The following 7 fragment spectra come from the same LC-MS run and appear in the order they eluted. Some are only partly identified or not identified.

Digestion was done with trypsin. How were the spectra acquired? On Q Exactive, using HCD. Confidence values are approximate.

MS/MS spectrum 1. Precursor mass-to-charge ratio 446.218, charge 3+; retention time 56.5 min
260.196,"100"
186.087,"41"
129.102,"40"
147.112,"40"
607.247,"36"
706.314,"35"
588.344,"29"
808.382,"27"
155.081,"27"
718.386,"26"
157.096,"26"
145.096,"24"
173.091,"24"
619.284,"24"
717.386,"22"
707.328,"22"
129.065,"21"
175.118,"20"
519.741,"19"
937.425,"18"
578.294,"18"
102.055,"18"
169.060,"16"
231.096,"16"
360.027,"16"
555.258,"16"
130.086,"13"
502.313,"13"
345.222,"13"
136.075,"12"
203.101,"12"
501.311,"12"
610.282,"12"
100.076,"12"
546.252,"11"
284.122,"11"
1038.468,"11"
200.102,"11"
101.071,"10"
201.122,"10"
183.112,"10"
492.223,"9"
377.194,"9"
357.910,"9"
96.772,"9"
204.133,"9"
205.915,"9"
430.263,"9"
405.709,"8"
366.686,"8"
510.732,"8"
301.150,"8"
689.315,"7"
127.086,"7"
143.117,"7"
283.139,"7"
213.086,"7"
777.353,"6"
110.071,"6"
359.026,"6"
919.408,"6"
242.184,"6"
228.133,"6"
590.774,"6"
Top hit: no reliable match

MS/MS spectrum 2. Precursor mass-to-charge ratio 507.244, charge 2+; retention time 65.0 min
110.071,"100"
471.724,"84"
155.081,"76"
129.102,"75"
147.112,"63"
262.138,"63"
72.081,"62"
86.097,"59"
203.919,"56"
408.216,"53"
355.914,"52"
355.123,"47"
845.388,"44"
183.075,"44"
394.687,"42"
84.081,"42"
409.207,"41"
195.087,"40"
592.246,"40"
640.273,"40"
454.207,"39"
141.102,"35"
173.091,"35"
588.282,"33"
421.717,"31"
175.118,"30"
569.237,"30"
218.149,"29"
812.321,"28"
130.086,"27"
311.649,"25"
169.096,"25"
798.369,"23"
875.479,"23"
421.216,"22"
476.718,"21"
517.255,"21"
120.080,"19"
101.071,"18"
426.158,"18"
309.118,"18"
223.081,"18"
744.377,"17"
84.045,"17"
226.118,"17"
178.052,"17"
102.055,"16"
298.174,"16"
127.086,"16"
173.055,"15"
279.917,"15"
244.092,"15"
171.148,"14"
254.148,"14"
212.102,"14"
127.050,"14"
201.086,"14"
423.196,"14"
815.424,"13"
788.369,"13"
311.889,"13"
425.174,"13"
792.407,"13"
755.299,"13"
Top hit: APGPVGEAC[Carbamidomethyl]R
Certainty: 0.80
Explained peaks: imm. V 72.081 | imm. E-H2O 84.045 | imm. E 102.055 | a2 141.102 | b2 169.096 | y1 175.118 | b3 226.118 | int GPV 254.148 | y7++ 394.687 | y8++ 423.196 | y9++ 471.724 | y5 592.246 | y7 788.369 | y8 845.388

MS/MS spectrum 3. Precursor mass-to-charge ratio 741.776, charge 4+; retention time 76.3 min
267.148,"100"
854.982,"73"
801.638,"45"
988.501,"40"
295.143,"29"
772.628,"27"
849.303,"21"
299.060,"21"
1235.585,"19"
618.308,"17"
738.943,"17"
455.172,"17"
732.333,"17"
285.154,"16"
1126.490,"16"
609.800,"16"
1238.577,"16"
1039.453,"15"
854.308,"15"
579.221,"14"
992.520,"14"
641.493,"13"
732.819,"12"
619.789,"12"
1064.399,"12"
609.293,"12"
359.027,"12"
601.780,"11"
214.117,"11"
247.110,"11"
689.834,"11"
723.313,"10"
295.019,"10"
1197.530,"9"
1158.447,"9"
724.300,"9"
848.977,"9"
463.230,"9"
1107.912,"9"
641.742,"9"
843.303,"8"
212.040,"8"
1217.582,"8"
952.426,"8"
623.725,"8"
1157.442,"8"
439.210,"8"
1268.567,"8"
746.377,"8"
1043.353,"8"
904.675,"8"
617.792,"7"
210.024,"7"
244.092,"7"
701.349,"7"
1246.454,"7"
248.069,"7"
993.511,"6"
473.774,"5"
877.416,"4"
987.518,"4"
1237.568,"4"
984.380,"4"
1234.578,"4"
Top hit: unknown

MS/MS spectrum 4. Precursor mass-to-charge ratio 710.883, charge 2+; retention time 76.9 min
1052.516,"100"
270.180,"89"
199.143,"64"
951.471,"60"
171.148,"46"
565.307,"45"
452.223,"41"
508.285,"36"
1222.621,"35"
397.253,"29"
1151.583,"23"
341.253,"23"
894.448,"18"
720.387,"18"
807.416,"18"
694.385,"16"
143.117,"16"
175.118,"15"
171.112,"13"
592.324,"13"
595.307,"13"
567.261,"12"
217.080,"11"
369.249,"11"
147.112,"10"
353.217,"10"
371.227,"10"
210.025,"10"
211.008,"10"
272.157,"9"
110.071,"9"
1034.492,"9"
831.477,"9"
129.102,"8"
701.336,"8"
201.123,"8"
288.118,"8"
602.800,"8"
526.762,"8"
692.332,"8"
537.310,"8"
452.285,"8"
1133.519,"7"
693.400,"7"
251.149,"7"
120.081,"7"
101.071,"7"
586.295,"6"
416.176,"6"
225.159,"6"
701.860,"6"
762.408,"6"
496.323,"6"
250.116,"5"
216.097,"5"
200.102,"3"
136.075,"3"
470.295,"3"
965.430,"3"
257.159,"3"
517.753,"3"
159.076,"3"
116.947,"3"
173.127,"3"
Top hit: no peptide assigned

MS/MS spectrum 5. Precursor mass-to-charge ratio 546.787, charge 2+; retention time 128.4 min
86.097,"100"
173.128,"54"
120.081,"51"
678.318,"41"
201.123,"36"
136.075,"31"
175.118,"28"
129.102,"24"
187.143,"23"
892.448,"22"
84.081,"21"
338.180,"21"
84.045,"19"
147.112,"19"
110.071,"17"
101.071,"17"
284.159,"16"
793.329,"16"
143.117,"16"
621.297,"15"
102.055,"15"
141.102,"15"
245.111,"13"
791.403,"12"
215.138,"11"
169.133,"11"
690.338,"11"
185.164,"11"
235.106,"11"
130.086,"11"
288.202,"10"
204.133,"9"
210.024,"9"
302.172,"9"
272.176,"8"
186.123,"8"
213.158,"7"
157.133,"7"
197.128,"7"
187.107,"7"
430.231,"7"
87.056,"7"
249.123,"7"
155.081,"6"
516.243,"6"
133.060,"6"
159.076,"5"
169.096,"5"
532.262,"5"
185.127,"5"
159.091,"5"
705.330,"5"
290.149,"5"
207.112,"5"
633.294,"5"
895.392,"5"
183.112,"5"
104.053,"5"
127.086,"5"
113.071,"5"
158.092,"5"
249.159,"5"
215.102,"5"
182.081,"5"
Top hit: none found

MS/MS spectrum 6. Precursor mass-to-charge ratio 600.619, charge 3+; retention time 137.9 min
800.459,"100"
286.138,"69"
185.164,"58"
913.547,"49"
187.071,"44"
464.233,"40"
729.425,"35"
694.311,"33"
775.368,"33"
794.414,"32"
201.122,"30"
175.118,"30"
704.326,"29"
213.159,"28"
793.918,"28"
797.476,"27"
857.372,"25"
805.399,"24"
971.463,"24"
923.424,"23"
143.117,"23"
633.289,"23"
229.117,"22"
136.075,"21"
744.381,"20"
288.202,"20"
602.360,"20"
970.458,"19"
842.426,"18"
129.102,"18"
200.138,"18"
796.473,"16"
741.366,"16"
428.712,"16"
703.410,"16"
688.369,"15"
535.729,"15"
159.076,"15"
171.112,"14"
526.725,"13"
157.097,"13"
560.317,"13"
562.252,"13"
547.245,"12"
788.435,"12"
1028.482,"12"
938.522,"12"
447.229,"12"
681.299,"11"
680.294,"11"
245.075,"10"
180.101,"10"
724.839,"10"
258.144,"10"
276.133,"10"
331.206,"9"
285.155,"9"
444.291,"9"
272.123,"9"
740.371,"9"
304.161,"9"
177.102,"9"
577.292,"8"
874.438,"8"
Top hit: none found

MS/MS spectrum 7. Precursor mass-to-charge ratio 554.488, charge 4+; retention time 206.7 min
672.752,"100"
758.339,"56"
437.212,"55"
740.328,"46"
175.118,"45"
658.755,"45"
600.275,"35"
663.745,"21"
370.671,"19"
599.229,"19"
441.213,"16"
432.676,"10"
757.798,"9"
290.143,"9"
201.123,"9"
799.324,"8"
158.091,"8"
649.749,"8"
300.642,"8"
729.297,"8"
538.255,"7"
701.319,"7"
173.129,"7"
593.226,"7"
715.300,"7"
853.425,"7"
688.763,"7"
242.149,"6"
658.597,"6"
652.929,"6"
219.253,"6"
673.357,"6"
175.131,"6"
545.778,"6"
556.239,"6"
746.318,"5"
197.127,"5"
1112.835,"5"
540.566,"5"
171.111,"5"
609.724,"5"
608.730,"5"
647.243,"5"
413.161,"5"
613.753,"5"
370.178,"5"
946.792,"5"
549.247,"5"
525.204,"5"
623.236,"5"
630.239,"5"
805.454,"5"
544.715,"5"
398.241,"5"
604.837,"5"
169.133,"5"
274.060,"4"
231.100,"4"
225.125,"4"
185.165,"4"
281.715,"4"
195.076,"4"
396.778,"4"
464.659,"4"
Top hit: not identified